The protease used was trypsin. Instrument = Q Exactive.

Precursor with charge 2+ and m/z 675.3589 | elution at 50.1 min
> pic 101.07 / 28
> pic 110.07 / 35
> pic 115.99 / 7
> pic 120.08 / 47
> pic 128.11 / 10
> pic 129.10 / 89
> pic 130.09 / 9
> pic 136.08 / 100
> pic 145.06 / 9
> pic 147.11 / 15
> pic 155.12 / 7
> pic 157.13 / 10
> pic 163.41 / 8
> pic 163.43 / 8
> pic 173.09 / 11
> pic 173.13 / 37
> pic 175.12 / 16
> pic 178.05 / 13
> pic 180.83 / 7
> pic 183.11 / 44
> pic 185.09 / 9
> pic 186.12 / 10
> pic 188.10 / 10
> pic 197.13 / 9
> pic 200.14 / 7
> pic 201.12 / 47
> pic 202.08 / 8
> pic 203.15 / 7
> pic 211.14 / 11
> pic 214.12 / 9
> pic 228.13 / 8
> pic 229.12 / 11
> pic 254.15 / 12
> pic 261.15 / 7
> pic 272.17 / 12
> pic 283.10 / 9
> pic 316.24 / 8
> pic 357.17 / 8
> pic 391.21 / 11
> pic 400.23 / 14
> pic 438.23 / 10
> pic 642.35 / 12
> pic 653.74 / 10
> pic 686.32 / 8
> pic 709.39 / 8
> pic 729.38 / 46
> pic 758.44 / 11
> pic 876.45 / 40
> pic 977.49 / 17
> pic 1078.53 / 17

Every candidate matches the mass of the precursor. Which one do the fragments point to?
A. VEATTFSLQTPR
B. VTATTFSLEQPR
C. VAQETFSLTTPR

Answer: B (VTATTFSLEQPR). In terms of matched b and y ions, the counts are 5 for A, 9 for B and 5 for C.

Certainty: 0.99
Fragment assignments:
mz,ion
101.07,imm(Q)
120.08,imm(F)
173.13,a(2)
175.12,y(1)
183.11,b(2)-H2O
201.12,b(2)
254.15,b(3)-H2O
272.17,y(2)
400.23,y(3)
642.35,y(5)
729.38,y(6)
876.45,y(7)
977.49,y(8)
1078.53,b(10)